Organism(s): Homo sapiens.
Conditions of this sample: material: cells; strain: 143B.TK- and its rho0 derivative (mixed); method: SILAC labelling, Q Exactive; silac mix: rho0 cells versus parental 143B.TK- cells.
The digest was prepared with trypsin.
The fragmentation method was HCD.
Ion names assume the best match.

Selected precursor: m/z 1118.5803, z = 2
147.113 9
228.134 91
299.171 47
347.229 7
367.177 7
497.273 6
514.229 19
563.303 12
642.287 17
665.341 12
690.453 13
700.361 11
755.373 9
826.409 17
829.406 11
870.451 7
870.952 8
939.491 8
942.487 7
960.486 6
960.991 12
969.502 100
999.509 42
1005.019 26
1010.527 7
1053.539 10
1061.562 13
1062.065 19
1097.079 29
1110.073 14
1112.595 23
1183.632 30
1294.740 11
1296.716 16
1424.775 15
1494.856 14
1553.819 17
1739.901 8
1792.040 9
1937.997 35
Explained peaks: y1 at 147.113 | b2 at 228.134 | b3 at 299.171 | y3 at 347.229 | b5 at 497.273 | internal PTWE at 514.229 | y5 at 563.303 | internal PTWEQ at 642.287 | b6-H2O at 665.341 | y6 at 700.361 | internal PTWEQL at 755.373 | y7 at 829.406 | y15++ at 870.451 | y15++ isotope at 870.952 | y8 at 942.487 | y17-NH3++ at 960.991 | y17++ at 969.502 | y9 at 999.509 | y18++ at 1005.019 | b9 at 1053.539 | y19++ at 1061.562 | y19++ isotope at 1062.065 | parent-NH3++ at 1110.073 | y10 at 1112.595 | y11 at 1183.632 | y12 at 1296.716 | y13 at 1424.775 | y14 at 1553.819 | y15 at 1739.901 | y17 at 1937.997
Top hit: (carb)-ALAPTWEQLALGLEHSETVK
Estimated probability: 99%
Mods: carbamylation on the N-terminus
Mass error: -3.4 ppm
Intensity explained: 84%
Source protein: Thioredoxin domain-containing protein 5 (TXNDC5, Q8NBS9)
Residues: 222-241
Organism: Homo sapiens
Observed mass: 2235.146 Da